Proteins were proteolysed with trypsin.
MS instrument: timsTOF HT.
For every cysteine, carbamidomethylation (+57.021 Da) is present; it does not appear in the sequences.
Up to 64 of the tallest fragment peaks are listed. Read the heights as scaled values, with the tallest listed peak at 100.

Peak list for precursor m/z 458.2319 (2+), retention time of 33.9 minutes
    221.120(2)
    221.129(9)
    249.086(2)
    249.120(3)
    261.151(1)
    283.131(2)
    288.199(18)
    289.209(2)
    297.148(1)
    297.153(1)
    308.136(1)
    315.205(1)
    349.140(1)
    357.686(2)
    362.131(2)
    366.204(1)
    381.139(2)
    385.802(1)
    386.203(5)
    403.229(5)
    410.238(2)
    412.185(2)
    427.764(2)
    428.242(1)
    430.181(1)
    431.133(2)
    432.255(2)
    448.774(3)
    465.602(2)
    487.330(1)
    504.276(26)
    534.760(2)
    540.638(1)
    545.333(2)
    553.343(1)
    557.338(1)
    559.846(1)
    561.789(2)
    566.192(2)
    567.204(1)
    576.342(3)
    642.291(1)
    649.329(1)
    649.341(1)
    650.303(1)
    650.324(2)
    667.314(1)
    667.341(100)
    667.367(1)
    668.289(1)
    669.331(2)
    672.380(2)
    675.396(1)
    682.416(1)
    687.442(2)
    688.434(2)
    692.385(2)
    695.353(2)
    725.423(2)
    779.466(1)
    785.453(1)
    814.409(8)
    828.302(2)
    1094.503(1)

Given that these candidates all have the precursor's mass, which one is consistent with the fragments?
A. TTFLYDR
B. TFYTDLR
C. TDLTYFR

TFYTDLR, listed as B. b and y ions that find a matching peak: 1 for A, 7 for B and 1 for C.

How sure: 99%
Ion assignments:
a2 221.129
b2 249.120
y2 288.199
y3-NH3 386.203
y3 403.229
b3 412.185
y4 504.276
y5-H2O 649.329
y5 667.341
y6 814.409